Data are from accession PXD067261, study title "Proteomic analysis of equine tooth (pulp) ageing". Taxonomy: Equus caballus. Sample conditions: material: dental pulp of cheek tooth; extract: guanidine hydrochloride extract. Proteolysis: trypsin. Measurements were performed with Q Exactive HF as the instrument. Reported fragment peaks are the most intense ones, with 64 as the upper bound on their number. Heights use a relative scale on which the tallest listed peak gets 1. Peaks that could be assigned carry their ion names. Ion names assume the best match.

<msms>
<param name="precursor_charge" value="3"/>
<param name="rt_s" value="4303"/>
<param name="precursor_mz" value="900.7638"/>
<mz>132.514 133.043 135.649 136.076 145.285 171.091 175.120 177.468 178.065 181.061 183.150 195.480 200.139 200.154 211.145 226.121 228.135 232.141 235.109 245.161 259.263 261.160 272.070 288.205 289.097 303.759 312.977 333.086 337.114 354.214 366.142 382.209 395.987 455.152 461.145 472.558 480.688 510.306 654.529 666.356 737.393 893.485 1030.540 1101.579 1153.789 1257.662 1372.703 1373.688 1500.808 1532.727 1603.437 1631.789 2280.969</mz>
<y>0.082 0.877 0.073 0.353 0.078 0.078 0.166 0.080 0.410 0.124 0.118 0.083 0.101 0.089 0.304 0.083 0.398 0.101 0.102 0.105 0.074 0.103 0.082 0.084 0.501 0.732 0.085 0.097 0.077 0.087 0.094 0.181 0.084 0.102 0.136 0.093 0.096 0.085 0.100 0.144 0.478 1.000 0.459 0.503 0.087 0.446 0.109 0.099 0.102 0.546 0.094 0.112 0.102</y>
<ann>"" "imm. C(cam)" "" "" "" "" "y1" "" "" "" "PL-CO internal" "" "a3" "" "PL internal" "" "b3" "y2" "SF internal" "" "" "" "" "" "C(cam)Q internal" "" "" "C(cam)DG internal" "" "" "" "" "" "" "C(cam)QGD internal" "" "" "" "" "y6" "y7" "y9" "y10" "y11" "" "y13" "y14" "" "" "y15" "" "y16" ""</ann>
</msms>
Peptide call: GGIC(cam)QGDGGGPLVC(cam)DGVAHGVASFSLGR
Chance of being right: 90%
Also possible: none
Modifications: carbamidomethylation on C4 and carbamidomethylation on C14; Molecular formula: C112H178N36O38S2; Monoisotopic mass: 2699.2544 Da; Precursor error: +5.6 ppm; Matched intensity: 61%; Backbone bonds with an ion: 12 of 27; Source protein: Azurocidin (AZU1, A0A3Q2HZX9); Position in protein: 193-220; Organism: Equus caballus